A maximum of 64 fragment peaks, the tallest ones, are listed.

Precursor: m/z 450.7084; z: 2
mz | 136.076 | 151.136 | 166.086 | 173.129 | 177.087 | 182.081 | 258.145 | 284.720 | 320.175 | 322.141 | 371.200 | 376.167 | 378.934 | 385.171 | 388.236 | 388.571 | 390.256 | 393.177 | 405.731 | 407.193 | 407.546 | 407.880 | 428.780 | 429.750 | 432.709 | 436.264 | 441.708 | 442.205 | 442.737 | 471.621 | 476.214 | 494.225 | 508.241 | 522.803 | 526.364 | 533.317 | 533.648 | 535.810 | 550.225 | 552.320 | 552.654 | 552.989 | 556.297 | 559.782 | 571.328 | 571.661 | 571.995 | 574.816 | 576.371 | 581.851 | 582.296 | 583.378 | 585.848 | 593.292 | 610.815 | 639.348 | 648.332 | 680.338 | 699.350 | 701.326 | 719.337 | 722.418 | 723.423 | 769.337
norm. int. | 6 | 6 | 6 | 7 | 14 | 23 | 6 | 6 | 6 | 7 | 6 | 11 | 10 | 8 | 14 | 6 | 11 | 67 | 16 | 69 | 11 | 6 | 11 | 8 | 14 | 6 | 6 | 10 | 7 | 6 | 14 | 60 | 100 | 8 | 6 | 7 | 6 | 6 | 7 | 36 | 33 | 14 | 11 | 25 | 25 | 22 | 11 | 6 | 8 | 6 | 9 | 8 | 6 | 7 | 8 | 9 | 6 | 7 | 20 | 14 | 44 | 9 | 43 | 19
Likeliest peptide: SAYATPGAY (confidence 99%)
Modifications: none
Monoisotopic mass: 899.4025 Da
Taxon: Homo sapiens
Residues whose order the peaks leave open: S1-Y3, P6-A8
Fragment assignments: 136.076 [Y immonium]; 182.081 [y1]; 322.141 [b3]; 393.177 [b4]; 407.193 [y4]; 441.708 [parent-H2O²⁺]; 476.214 [b5-H2O]; 494.225 [b5]; 508.241 [y5]; 701.326 [b8-H2O]; 719.337 [b8]

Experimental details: Species: Homo sapiens. HLA class I immunoaffinity purification with pan-HLA antibody W6/32 from CD34-enriched progenitor cells; peptides separated on 25 cm PepMap nano-LC column, 90 min gradient, Orbitrap Fusion Lumos, data-dependent top-speed CID, m/z 400–650. Sample details: material: CD34-enriched hematopoietic progenitor cells from mobilized blood; clinical group: benign (no hematological malignancy); extract: HLA class I peptides (W6/32 immunoaffinity); method: nano-LC-MS/MS, Orbitrap Fusion Lumos, CID, positive. The workflow contained no protease digestion step. Fragmented by CID.